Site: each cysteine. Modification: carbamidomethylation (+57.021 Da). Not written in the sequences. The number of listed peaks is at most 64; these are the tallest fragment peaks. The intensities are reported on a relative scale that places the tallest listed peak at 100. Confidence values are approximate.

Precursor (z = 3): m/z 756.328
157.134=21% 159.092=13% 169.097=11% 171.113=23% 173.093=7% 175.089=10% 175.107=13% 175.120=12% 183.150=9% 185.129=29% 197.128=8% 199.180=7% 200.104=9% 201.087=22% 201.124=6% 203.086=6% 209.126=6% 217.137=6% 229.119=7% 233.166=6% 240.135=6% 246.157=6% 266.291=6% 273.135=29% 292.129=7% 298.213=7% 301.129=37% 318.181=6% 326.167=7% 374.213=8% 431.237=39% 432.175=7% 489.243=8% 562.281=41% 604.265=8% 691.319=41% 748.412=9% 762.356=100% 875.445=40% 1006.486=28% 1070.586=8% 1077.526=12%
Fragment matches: y1 +R (175.120) | y2 +A (246.157) | y3 +Q (374.213) | y4 +G (431.237) | y5 +M (562.281) | y6 +E (691.319) | y7 +A (762.356) | y8 +I (875.445) | y9 +M (1006.486) | y10 +A (1077.526) | b2 +NW (301.129) | b3 +M (432.175) | a2 (273.135) | internal IA-CO (157.134) | internal PA (169.097) | internal AE-CO (173.093) | internal AM-CO (175.089) | internal IA (185.129) | internal QA (200.104) | internal AE (201.087) | internal AM (203.086) | internal PAA (240.135) | imm W (159.092)
Match: NWMGMDSPAAEAMIAEMGQAR, secure
Mods: none; Molecular formula: C93H147N27O31S4; Monoisotopic mass: 2265.9639 Da; Matched intensity: 77%; Protein match: Extracellular solute-binding protein, family 5 (Pden_0931, A1B0J8); Position in protein: 533-553; Organism: Paracoccus denitrificans

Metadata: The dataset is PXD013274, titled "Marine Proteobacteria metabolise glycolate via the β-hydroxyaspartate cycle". Sampled organism(s): Paracoccus denitrificans PD1222. Sample details: strain: PD1222; material: cells; time: mid-exponential phase; extract: SDS lysate, tryptic peptides (SP3). The digest was prepared with trypsin. Instrument of acquisition: Q Exactive.